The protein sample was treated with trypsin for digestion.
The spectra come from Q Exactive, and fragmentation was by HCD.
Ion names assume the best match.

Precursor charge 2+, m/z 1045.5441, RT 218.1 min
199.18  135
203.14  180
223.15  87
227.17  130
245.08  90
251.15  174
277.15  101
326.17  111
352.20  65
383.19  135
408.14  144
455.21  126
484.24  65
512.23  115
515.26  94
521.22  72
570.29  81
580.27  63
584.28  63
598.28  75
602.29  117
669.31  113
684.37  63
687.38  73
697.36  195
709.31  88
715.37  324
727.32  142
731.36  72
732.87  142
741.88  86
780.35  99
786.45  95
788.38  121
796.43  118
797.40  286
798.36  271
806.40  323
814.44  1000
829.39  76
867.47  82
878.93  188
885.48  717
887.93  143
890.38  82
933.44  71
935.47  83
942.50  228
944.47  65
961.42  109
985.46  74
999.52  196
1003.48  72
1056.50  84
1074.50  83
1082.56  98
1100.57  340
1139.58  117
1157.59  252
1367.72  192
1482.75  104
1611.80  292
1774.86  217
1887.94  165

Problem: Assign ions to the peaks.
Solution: 203.14 = y2, 251.15 = b2, 352.20 = b3, 515.26 = b4, 602.29 = b5, 715.37 = b6, 814.44 = b7, 885.48 = b8, 942.50 = b9, 999.52 = b10, 1100.57 = b11, 1157.59 = b12, 1367.72 = b14, 684.37 = b14^2, 1482.75 = b15, 741.88 = b15^2, 1611.80 = b16, 806.40 = b16^2, 1774.86 = b17, 887.93 = b17^2, 1887.94 = b18, 944.47 = b18^2, 584.28 = b5-H2O, 697.36 = b6-H2O, 796.43 = b7-H2O, 867.47 = b8-H2O, 1082.56 = b11-H2O, 1139.58 = b12-H2O, 570.29 = b12-H2O^2, 732.87 = b15-H2O^2, 797.40 = b16-H2O^2, 878.93 = b17-H2O^2, 935.47 = b18-H2O^2, 223.15 = a2, 687.38 = a6, 786.45 = a7, 199.18 = internal LI-CO, 227.17 = internal LI, 245.08 = internal DE, 277.15 = internal YL, 326.17 = internal PLD, 383.19 = internal GPLD, 408.14 = internal DEY, 455.21 = internal PLDE, 521.22 = internal LDEY, 731.36 = internal PLDEYL

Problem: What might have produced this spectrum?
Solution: HITYSLVAGGTGPLDEYLIA
Confidence in the match: near certain, 99%

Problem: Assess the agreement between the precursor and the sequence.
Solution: Calculation gives m/z 1045.5439, hence an error of +0.2 ppm.